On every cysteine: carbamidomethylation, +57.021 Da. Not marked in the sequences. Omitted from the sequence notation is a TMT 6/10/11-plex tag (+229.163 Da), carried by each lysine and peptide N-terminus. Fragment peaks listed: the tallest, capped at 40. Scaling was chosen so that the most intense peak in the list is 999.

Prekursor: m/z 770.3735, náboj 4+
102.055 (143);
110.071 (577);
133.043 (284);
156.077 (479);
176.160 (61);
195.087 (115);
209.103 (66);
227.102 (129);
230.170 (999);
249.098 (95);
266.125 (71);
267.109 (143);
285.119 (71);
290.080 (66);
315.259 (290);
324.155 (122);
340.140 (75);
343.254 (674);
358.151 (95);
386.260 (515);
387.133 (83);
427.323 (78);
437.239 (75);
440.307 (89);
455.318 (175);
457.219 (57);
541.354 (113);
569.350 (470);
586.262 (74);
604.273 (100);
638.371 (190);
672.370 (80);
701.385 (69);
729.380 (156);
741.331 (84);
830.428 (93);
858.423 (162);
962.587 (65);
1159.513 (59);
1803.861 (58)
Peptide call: LPECEADDGCPKPPEIAHGYVEH
Confidence in the match: high, 90%
Mods: only the fixed ones
Molecular formula: C128[13C]8H206N32[15N]2O43S2
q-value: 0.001
Protein: Haptoglobin (HP, P00738)
Protein's organism: Homo sapiens
Termini: one end was not made by the enzyme
Fragment annotation:
mz,ion
102.055,immonium E
110.071,immonium H
133.043,immonium C(cam)
156.077,y1
195.087,internal HG
209.103,internal AH
227.102,internal PE
230.170,cleaved tag
266.125,internal AHG
267.109,y2-H2O
285.119,y2
290.080,internal EC
315.259,a1
324.155,internal PPE
343.254,b1
358.151,internal HGY
387.133,internal PEC
427.323,internal PK-CO
437.239,internal PPEI
440.307,b2
455.318,internal PK
457.219,internal HGYV
541.354,a3
569.350,b3
586.262,y5-H2O
604.273,y5
672.370,internal GCPK
701.385,a4
729.380,b4
741.331,y6
830.428,a5
858.423,b5
1159.513,b8

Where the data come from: Sampled organism(s): Homo sapiens. Sample conditions: material: secretome (cell culture supernatant). The peptides come from proteins digested with trypsin. Tandem mass spectra were obtained on Q Exactive.